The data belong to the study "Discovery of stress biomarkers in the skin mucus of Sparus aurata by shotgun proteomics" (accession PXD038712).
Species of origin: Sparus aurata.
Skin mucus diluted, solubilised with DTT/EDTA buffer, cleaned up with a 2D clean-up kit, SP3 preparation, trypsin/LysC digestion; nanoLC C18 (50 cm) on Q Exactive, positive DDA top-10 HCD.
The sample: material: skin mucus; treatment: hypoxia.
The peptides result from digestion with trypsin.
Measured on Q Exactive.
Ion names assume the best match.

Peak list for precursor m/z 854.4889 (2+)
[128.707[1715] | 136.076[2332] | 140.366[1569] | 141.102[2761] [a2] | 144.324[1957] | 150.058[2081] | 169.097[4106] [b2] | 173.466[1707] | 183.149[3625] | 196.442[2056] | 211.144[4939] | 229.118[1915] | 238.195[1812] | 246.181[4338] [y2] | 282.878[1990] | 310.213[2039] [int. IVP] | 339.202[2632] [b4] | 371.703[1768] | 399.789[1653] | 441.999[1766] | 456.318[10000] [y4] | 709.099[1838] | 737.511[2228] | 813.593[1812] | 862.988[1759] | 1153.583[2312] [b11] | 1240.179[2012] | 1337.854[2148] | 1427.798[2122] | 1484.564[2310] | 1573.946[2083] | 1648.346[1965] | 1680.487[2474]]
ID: APIGPDDIFNIVPIVK (0.90)
Mods: none | Formula: C81H130N18O22 | Calculated mass: 1706.9607 Da | Precursor mass error: +1.5 ppm | Bond coverage: 5 of 15 | Source protein: Clustered mitochondria protein homolog (si:ch211-166a6.5, A0A671VX12) | Protein's organism: Sparus aurata | Neutral mass: 1706.963 Da